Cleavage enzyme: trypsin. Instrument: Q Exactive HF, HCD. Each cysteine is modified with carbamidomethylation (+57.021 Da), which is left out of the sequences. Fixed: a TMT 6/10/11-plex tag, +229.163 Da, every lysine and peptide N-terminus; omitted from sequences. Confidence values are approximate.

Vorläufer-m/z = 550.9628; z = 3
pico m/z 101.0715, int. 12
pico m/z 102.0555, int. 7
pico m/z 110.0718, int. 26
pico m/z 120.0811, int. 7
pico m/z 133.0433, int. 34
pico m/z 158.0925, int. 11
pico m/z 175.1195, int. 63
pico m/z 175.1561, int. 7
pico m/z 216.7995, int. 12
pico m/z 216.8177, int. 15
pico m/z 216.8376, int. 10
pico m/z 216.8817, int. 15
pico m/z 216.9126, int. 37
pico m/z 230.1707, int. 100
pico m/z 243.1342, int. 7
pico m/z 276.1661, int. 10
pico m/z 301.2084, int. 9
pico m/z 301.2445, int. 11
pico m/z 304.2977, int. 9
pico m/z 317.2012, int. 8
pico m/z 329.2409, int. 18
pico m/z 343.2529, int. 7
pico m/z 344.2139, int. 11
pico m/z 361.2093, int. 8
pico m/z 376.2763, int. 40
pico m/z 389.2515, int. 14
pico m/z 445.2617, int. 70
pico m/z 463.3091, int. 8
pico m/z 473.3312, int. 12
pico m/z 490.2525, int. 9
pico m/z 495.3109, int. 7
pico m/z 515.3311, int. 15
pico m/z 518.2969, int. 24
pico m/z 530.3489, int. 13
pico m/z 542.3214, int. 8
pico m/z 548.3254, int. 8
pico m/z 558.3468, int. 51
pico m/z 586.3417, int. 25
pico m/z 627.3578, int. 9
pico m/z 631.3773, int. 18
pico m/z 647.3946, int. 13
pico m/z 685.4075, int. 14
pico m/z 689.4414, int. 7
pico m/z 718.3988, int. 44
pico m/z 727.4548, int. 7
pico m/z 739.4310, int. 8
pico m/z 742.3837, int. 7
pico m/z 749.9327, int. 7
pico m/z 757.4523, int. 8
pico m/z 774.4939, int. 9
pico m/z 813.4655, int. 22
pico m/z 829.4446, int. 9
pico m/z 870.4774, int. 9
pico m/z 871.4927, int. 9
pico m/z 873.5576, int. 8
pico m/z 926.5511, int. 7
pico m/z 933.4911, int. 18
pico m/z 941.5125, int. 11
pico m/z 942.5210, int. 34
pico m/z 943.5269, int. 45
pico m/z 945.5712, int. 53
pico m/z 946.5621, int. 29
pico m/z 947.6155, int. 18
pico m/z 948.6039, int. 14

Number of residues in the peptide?
It has 12 residues.

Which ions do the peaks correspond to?
y_1 +R at 175.1195, y_2 +T at 276.1661, y_3 +I at 389.2515, y_4 +E at 518.2969, y_5 +L at 631.3773, y_6 +S at 718.3988, y_8 +SQ at 933.4911, b_1 +S at 317.2012, b_2 +Q at 445.2617, b_3 +L at 558.3468, y_1-NH3 at 158.0925, y_7-NH3 at 829.4446, a_3 at 530.3489, immonium Q at 101.0715, immonium E at 102.0555, immonium C(cam) at 133.0433, intact tag at 230.1707

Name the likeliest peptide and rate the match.
SQLCSQSLEITR
Posterior probability: 99%

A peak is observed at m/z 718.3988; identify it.
The ion y_6 gives the peak at m/z 718.3988; it corresponds to the last 6 residues (SLEITR), charge 1+.

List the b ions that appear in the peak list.
b1, b2 and b3.

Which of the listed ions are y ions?
y1, y2, y3, y4, y5, y6 and y8.